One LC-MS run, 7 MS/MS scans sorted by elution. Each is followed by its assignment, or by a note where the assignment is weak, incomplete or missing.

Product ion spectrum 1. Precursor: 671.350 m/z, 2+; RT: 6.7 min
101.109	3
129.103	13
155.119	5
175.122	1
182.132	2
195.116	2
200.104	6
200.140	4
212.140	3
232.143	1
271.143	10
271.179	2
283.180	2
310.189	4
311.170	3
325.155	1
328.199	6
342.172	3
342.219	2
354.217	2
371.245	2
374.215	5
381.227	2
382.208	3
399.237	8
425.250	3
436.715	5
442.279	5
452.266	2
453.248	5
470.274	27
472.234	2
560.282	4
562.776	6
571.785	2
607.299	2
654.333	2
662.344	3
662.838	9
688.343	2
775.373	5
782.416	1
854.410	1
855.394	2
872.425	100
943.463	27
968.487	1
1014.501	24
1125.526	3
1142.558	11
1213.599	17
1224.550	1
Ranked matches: no reliable match

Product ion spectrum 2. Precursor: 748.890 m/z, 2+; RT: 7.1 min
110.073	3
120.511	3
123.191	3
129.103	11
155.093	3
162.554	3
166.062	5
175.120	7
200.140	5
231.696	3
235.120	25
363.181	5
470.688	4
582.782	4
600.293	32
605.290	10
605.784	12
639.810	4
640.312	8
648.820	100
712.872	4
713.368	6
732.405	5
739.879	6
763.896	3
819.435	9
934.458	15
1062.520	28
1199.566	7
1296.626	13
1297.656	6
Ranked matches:
1. AKPHQDSTSAQGIR via the M+1 peak	0.99
Annotation: 110.073 immonium H; 175.120 y1; 200.140 b2; 235.120 internal PH; 363.181 internal PHQ; 600.293 y11^2+; 639.810 y12-H2O^2+; 640.312 y12-NH3^2+; 648.820 y12^2+; 712.872 y13^2+; 713.368 y13^2+ 13C; 732.405 y7; 739.879 precursor-NH3^2+; 819.435 y8; 934.458 y9; 1062.520 y10; 1199.566 y11; 1296.626 y12

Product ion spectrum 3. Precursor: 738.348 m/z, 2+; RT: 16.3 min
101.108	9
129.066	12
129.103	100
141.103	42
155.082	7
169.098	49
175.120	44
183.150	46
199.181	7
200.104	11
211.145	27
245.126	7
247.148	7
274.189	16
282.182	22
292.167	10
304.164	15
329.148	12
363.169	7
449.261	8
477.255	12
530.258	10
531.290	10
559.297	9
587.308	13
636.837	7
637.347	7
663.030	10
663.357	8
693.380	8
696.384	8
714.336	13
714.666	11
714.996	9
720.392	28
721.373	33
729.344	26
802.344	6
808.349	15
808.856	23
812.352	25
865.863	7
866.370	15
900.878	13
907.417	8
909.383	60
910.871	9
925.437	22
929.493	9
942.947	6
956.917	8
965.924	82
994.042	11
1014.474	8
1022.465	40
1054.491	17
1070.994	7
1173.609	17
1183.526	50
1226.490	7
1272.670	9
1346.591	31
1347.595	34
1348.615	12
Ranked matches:
1. KYAVYHMEDYR via the M+1 peak	0.40
Annotation: 101.108 a1; 175.120 y1; 292.167 b2; 304.164 b5-H2O^2+; 1183.526 y9; 1346.591 y10; 1347.595 y10 13C

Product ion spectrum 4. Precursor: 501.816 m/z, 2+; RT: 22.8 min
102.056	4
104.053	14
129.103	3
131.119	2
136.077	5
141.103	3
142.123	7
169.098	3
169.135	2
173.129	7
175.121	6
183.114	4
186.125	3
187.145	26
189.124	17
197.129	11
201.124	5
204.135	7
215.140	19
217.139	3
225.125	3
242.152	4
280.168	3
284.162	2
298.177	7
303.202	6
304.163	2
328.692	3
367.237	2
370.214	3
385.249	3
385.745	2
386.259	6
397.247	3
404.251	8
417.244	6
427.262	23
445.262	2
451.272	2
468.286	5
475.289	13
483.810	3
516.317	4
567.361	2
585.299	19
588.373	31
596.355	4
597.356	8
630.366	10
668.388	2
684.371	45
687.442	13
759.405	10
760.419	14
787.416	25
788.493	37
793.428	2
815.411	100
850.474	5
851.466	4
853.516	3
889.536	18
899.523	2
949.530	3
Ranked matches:
1. ITTVLATVGK	0.99
Annotation: 129.103 y1-H2O; 186.125 y2-H2O; 187.145 a2; 197.129 b2-H2O; 204.135 y2; 215.140 b2; 298.177 b3-H2O; 303.202 y3; 385.745 y8-H2O^2+; 397.247 b4-H2O; 404.251 y4; 475.289 y5; 588.373 y6; 687.442 y7; 788.493 y8; 889.536 y9

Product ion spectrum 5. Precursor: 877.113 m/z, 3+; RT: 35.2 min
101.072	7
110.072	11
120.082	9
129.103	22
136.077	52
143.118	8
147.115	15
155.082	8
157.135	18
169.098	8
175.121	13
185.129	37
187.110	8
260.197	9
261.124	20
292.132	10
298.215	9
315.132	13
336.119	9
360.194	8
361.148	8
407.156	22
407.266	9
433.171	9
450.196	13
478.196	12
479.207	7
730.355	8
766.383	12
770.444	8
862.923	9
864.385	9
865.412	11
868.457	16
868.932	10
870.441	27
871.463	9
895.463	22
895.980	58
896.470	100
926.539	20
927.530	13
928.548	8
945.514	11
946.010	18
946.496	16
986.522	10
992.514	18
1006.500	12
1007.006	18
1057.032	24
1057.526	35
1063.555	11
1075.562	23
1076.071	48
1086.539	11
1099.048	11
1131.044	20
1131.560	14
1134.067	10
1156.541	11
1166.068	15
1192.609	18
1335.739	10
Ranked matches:
1. IAIAM[+15.9949]TGSQPLAEHEAPELYAMIR via the M+1 peak	0.85
Annotation: 101.072 immonium Q; 110.072 immonium H; 136.077 immonium Y; 157.135 a2; 175.121 y1; 185.129 b2; 298.215 b3; 870.441 y15^2+; 895.463 y7; 896.470 y7 13C; 992.514 y8; 1006.500 y18^2+; 1007.006 y18^2+ 13C; 1057.032 y19^2+; 1057.526 y19^2+ 13C; 1063.555 y9; 1134.067 y21-CH4SO^2+; 1166.068 y21^2+; 1192.609 y10

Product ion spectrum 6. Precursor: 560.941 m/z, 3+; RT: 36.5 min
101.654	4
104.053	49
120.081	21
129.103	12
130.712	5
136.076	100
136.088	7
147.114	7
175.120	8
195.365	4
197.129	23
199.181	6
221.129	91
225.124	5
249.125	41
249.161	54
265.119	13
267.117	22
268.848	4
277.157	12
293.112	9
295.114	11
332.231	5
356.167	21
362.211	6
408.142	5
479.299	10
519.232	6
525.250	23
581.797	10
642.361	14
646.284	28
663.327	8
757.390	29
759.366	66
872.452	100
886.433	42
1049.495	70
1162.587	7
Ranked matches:
1. [-18.0106]-ELMYIYEDYFGKK	0.70
Annotation: 104.053 immonium M; 120.081 immonium F; 129.103 y1-H2O; 136.076 immonium Y; 147.114 y1; 197.129 a2; 225.124 b2; 249.161 internal YI-CO; 265.119 internal YE-CO; 267.117 internal MY-CO; 277.157 internal YI; 293.112 internal YE; 295.114 internal MY; 332.231 y3; 356.167 b3; 408.142 internal YED; 479.299 y4; 519.232 b4; 525.250 y8^2+; 581.797 y9^2+; 642.361 y5; 663.327 y10^2+; 757.390 y6; 886.433 y7; 1049.495 y8; 1162.587 y9

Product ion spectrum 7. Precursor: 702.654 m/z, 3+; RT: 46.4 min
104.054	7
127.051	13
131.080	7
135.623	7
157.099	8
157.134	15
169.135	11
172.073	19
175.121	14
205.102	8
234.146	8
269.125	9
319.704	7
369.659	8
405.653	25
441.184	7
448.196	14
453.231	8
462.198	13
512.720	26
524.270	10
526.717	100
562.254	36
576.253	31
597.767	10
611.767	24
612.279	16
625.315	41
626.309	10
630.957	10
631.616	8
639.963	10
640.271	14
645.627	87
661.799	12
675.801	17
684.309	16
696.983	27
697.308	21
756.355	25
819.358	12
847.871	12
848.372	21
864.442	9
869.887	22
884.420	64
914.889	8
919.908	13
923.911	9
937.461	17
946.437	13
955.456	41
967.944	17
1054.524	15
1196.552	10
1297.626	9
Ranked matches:
1. GNPVTTSDLEVAGAMTAFMR with a calcium ion in place of two protons (+37.947 Da) (unlocalised)	0.90
Annotation: 104.054 immonium M; 172.073 b2; 175.121 y1; 269.125 b3; 453.231 y3; 524.270 y4; 625.315 y5; 645.627 y18^3+; 696.983 precursor-NH3^3+; 756.355 y6; 819.358 y15^2+; 869.887 y16^2+; 884.420 y8; 955.456 y9; 967.944 y18^2+; 1054.524 y10

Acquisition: The analysed material came from Desulfofundulus sp. TPOSR. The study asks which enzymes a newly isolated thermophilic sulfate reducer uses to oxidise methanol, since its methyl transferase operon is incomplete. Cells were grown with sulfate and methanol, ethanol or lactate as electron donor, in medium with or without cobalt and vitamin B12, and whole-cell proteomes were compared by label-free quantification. Proteolysis was carried out with trypsin. Setup: Orbitrap Exploris 480, HCD.